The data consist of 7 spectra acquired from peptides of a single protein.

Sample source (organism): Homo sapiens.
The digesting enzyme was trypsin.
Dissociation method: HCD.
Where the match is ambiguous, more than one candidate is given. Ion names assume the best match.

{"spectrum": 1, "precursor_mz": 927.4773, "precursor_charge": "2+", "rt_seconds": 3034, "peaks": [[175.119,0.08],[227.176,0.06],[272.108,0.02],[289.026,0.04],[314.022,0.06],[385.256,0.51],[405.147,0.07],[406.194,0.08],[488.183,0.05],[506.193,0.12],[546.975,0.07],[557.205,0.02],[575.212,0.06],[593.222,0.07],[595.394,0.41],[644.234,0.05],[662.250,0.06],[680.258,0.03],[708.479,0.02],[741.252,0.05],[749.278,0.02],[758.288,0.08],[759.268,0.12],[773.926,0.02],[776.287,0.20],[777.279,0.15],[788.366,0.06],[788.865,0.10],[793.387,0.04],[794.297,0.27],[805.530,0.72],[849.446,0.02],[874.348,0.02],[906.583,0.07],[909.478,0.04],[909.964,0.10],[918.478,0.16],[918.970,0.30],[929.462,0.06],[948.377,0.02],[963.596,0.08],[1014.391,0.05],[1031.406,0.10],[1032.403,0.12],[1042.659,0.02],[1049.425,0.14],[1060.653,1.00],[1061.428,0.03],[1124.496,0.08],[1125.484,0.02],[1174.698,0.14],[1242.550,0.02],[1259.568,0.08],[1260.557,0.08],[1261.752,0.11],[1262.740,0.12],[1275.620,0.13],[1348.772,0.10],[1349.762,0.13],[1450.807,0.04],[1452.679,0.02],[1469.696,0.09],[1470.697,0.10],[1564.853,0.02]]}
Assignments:
* 175.119 = y1
* 272.108 = b3-H2O
* 385.256 = y3
* 405.147 = b4
* 488.183 = b5-H2O
* 506.193 = b5
* 575.212 = b6-H2O
* 593.222 = b6
* 595.394 = y5
* 662.250 = b7-H2O
* 680.258 = b7
* 708.479 = y6
* 773.926 = y15-H2O²⁺
* 776.287 = b8-H2O
* 777.279 = b8-NH3
* 794.297 = b8
* 805.530 = y7
* 906.583 = y8
* 918.478 = parent-H2O²⁺
* 918.970 = parent-NH3²⁺
* 948.377 = b10
* 963.596 = y9
* 1031.406 = b11-H2O
* 1032.403 = b11-NH3
* 1049.425 = b11
* 1060.653 = y10
* 1174.698 = y11
* 1259.568 = b13
* 1348.772 = y13
* 1452.679 = b15-NH3
* 1469.696 = b15
* 1470.697 = b15 13C
* 1564.853 = y15
Proposed peptides:
1) ASMN[+0.9840]TSSNPGTPLPLPLR - 0.99

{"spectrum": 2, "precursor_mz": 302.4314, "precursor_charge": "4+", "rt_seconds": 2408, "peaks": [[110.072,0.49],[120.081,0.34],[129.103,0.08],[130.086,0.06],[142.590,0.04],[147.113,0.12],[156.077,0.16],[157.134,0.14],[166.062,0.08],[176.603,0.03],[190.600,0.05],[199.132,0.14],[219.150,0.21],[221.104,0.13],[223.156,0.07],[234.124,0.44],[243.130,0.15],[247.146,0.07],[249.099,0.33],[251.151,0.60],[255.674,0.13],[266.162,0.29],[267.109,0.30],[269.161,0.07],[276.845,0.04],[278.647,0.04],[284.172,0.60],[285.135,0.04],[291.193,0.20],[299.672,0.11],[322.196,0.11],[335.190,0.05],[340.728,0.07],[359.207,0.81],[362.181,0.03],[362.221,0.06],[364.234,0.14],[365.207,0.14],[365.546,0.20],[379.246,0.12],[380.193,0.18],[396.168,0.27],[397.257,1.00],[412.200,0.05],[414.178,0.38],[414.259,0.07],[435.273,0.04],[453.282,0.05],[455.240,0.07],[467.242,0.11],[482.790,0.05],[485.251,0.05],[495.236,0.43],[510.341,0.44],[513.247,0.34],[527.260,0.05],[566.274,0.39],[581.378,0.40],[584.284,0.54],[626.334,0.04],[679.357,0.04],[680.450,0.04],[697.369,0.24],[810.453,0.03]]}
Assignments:
* 110.072 = immonium H
* 120.081 = immonium F
* 129.103 = y1-H2O
* 130.086 = y1-NH3
* 142.590 = y2²⁺
* 147.113 = y1
* 190.600 = b3²⁺
* 199.132 = y3²⁺
* 219.150 = internal-FV-CO
* 223.156 = internal-LH-CO
* 247.146 = internal-FV
* 249.099 = internal-EH-H2O
* 251.151 = internal-LH
* 255.674 = y4²⁺
* 266.162 = y2-H2O
* 267.109 = internal-EH
* 284.172 = y2
* 285.135 = internal-HF
* 291.193 = y5²⁺
* 322.196 = y8³⁺
* 340.728 = y6²⁺
* 362.181 = b3-H2O
* 364.234 = internal-ILH
* 365.207 = y9³⁺
* 379.246 = y3-H2O
* 380.193 = b3
* 396.168 = internal-EHF-H2O
* 397.257 = y3
* 414.178 = internal-EHF
* 414.259 = y7²⁺
* 435.273 = internal-AILH
* 455.240 = internal-HFVA
* 482.790 = y8²⁺
* 510.341 = y4
* 513.247 = internal-EHFV
* 527.260 = b4
* 581.378 = y5
* 626.334 = b5
* 679.357 = b6-H2O
* 680.450 = y6
* 697.369 = b6
* 810.453 = b7
Proposed peptides:
1) LEHFVAILHK - 0.99

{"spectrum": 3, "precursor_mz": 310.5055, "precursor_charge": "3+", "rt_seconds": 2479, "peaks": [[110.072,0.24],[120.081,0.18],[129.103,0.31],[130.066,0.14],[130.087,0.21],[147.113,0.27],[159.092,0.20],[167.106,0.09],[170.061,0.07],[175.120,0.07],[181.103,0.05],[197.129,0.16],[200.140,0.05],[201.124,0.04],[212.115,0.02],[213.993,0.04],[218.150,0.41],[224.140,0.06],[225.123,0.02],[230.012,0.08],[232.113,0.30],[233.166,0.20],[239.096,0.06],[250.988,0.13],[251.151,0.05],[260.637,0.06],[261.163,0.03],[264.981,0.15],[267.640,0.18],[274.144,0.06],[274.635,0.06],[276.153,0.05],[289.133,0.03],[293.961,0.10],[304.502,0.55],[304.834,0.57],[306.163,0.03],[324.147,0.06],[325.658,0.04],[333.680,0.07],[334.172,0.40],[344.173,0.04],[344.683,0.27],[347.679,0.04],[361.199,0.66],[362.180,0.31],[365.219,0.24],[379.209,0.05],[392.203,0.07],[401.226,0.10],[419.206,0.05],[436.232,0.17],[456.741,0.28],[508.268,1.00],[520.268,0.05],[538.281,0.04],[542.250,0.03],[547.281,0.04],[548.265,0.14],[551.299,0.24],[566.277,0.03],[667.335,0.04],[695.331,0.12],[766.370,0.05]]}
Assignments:
* 110.072 = immonium H
* 120.081 = immonium F
* 129.103 = y1-H2O
* 130.087 = y1-NH3
* 147.113 = y1
* 159.092 = immonium W
* 181.103 = b3-H2O²⁺
* 200.140 = y2-H2O
* 201.124 = y2-NH3
* 218.150 = y2
* 224.140 = b2-H2O
* 225.123 = b2-NH3
* 251.151 = internal-LH
* 267.640 = y4-NH3²⁺
* 274.144 = b4-H2O²⁺
* 274.635 = b4-NH3²⁺
* 276.153 = y4²⁺
* 304.502 = parent-H2O³⁺
* 304.834 = parent-NH3³⁺
* 324.147 = internal-HW
* 344.683 = y5²⁺
* 347.679 = b5-H2O²⁺
* 361.199 = b3-H2O
* 362.180 = b3-NH3
* 365.219 = y3
* 379.209 = b3
* 392.203 = b6²⁺
* 401.226 = y6²⁺
* 542.250 = internal-HWFA
* 547.281 = b4-H2O
* 548.265 = b4-NH3
* 551.299 = y4
* 695.331 = b5-NH3
* 766.370 = b6-NH3
Proposed peptides:
1) QLHWFAK - 0.99

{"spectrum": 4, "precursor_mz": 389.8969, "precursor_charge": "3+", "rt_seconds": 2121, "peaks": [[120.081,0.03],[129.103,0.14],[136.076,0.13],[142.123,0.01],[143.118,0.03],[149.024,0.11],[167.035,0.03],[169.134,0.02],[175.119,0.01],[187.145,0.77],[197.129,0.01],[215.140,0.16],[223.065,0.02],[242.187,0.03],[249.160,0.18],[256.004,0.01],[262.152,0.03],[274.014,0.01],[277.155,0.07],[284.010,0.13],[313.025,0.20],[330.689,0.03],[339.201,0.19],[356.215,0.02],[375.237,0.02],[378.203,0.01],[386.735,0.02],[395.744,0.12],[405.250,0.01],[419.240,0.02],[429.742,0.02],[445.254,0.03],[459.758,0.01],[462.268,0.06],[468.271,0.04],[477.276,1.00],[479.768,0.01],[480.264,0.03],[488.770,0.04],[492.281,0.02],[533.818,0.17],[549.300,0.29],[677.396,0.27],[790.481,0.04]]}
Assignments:
* 136.076 = immonium Y
* 175.119 = y1
* 187.145 = a2
* 197.129 = b2-H2O
* 215.140 = b2
* 242.187 = internal-LK
* 249.160 = internal-LY-CO
* 262.152 = y2
* 277.155 = internal-LY
* 330.689 = y6-NH3²⁺
* 339.201 = y6²⁺
* 356.215 = y9³⁺
* 375.237 = y3
* 378.203 = b3
* 386.735 = y7-H2O²⁺
* 395.744 = y7²⁺
* 405.250 = internal-YLK
* 445.254 = b8-NH3²⁺
* 462.268 = y4
* 468.271 = y8-H2O²⁺
* 477.276 = y8²⁺
* 488.770 = b9-NH3²⁺
* 492.281 = internal-YLKS
* 533.818 = y9²⁺
* 549.300 = y5
* 677.396 = y6
* 790.481 = y7
Proposed peptides:
1) TLYLKSSLSR - 0.99

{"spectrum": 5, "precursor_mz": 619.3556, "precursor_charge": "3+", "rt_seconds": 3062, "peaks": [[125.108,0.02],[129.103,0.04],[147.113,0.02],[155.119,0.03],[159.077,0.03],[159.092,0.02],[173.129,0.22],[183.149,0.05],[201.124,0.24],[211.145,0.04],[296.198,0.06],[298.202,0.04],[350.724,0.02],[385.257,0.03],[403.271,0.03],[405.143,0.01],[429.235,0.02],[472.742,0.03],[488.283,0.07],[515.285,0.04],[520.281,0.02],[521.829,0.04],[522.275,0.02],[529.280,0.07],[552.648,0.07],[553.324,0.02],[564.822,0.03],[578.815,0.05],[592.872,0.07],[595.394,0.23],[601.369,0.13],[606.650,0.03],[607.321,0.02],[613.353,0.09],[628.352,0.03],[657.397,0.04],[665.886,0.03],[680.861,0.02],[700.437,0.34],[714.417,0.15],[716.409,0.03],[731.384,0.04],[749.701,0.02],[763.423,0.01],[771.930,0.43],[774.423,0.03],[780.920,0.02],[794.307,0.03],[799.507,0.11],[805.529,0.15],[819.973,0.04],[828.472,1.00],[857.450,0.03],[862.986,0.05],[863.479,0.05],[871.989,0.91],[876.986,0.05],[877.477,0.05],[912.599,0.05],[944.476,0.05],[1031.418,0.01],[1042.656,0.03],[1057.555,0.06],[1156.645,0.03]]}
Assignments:
* 129.103 = y1-H2O
* 147.113 = y1
* 173.129 = a2
* 201.124 = b2
* 296.198 = b3-H2O
* 350.724 = y6²⁺
* 429.235 = b4
* 472.742 = b9²⁺
* 488.283 = y4
* 520.281 = b10-H2O²⁺
* 529.280 = b10²⁺
* 552.648 = y15³⁺
* 578.815 = b11²⁺
* 592.872 = y11²⁺
* 601.369 = y5
* 613.353 = parent-H2O³⁺
* 628.352 = b12²⁺
* 657.397 = y12²⁺
* 700.437 = y6
* 714.417 = y13²⁺
* 763.423 = y14-NH3²⁺
* 771.930 = y14²⁺
* 799.507 = y7
* 828.472 = y15²⁺
* 862.986 = y16-H2O²⁺
* 863.479 = y16-NH3²⁺
* 871.989 = y16²⁺
* 912.599 = y8
* 944.476 = b9
* 1057.555 = b10
Proposed peptides:
1) LSLDNEGSKLVVLNNLK - 0.99

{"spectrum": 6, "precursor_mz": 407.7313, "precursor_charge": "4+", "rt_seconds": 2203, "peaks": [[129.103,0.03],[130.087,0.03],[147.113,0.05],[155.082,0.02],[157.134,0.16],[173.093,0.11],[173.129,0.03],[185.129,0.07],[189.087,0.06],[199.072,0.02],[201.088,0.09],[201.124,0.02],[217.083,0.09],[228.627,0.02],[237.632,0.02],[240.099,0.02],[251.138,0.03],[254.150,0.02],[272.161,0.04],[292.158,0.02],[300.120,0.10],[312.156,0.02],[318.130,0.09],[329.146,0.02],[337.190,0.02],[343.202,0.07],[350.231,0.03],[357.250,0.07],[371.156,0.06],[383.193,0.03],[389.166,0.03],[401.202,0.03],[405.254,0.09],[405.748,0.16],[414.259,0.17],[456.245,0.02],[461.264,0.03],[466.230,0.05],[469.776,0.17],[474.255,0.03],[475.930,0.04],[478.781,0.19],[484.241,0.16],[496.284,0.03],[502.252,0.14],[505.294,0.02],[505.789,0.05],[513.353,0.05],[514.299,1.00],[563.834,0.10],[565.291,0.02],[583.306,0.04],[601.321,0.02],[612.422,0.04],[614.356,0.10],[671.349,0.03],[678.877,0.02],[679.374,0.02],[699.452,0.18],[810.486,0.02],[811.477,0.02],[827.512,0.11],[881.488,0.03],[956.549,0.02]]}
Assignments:
* 129.103 = y1-H2O
* 130.087 = y1-NH3
* 147.113 = y1
* 157.134 = a2
* 173.093 = internal-AE-CO
* 173.129 = internal-LS-CO
* 185.129 = b2
* 189.087 = internal-SE-CO
* 199.072 = internal-SE-H2O
* 201.088 = internal-AE
* 201.124 = internal-LS
* 217.083 = internal-SE
* 254.150 = b3-H2O
* 272.161 = b3
* 300.120 = internal-SET-H2O
* 318.130 = internal-SET
* 329.146 = internal-AEQ
* 343.202 = y9³⁺
* 350.231 = y6²⁺
* 357.250 = y3
* 383.193 = b4-H2O
* 401.202 = b4
* 405.254 = y7-H2O²⁺
* 405.748 = y7-NH3²⁺
* 414.259 = y7²⁺
* 469.776 = y8-H2O²⁺
* 474.255 = a5
* 478.781 = y8²⁺
* 484.241 = b5-H2O
* 502.252 = b5
* 505.294 = y9-H2O²⁺
* 505.789 = y9-NH3²⁺
* 513.353 = y4
* 514.299 = y9²⁺
* 563.834 = y10²⁺
* 583.306 = b6-H2O
* 601.321 = b6
* 612.422 = y5
* 614.356 = y11²⁺
* 678.877 = y12²⁺
* 679.374 = y12²⁺ 13C
* 699.452 = y6
* 810.486 = y7-NH3
* 827.512 = y7
* 956.549 = y8
Proposed peptides:
1) ALSETVAEQSVRPLK - 0.99

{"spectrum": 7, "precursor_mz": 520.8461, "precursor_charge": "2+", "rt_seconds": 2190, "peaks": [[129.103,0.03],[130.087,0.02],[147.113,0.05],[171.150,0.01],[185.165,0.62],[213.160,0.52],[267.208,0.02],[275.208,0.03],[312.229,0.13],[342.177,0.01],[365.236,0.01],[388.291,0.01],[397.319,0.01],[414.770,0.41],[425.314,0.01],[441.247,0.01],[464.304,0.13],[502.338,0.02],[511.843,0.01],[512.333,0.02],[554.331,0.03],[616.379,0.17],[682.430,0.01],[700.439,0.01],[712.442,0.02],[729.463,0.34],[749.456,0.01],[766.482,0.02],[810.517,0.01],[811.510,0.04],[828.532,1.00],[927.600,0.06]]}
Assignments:
* 129.103 = y1-H2O
* 130.087 = y1-NH3
* 147.113 = y1
* 185.165 = a2
* 213.160 = b2
* 275.208 = y2
* 312.229 = b3
* 342.177 = internal-LNN
* 365.236 = y6²⁺
* 388.291 = y3
* 397.319 = a4
* 414.770 = y7²⁺
* 425.314 = b4
* 441.247 = internal-VLNN
* 464.304 = y8²⁺
* 502.338 = y4
* 511.843 = parent-H2O²⁺
* 512.333 = parent-NH3²⁺
* 616.379 = y5
* 712.442 = y6-NH3
* 729.463 = y6
* 749.456 = b7-NH3
* 766.482 = b7
* 811.510 = y7-NH3
* 828.532 = y7
* 927.600 = y8
Proposed peptides:
1) LVVLNNLKK - 0.99

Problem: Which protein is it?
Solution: Volume-regulated anion channel subunit LRRC8B (LRRC8B, Q6P9F7).

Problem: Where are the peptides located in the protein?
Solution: ASMNTSSNPGTPLPLPLR (75-92), QLHWFAK (113-119), LEHFVAILHK (149-158), ALSETVAEQSVRPLK (168-182), TLYLKSSLSR (542-551), LSLDNEGSKLVVLNNLK (566-582), LVVLNNLKK (575-583).

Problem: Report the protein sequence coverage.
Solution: 10% of the protein: 78 of 803 residues.